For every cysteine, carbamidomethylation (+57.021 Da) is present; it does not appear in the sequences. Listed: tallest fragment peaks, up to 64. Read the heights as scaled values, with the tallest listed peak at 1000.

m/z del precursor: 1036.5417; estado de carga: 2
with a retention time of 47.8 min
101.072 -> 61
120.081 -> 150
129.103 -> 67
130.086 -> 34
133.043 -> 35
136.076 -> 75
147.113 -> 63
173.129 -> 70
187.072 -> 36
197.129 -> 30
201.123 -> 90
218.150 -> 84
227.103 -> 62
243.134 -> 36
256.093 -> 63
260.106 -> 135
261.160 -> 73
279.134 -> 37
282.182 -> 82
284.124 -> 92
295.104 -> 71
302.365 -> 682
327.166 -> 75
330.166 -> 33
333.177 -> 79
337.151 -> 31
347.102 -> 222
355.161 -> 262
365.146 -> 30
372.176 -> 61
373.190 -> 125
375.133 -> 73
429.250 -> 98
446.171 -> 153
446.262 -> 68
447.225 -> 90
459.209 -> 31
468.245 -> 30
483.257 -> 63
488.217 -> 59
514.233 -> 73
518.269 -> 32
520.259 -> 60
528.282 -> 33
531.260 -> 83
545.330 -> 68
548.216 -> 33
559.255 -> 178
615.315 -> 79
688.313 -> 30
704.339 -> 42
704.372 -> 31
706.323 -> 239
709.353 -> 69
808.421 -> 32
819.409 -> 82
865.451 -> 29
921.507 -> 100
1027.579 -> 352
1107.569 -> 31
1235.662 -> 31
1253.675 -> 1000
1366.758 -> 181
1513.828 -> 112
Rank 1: ADCVLFLPEPTGNIVIDAK
Confidence in the match: high, 99%
Mods: only the fixed ones; Precursor mass error: +1.4 ppm
Fragment matches:
ion	m/z
y1	147.113
y2	218.150
y3	333.177
y4	446.262
y5	545.330
y10	1027.579
y12	1253.675
y13	1366.758
y14	1513.828
b2	187.072
b3	347.102
b4	446.171
b5	559.255
b6	706.323
b7	819.409
y1-H2O	129.103
y1-NH3	130.086
y2-NH3	201.123
y12-H2O	1235.662
b6-H2O	688.313
a5	531.260
int PE	227.103
int CV	260.106
int LF	261.160
int CVL	373.190
int DCV	375.133
int PTGNI	483.257
int DCVL	488.217
int CVLF	520.259
imm F	120.081
imm C(cam)	133.043

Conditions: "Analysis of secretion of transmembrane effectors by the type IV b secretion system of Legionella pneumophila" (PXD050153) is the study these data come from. Taxon: Legionella pneumophila. The study asks how transmembrane-domain effectors of Legionella pneumophila are secreted by the type IVb (Dot/Icm) secretion system. Bacterial crude membranes were separated on a sucrose density gradient into 12 fractions, and fractions were analysed by in-gel digestion and LC-MS/MS to profile effector localisation. Some inner membrane samples were urea-extracted before analysis. The enzyme used for digestion was trypsin. How were the spectra acquired? On Q Exactive, using HCD.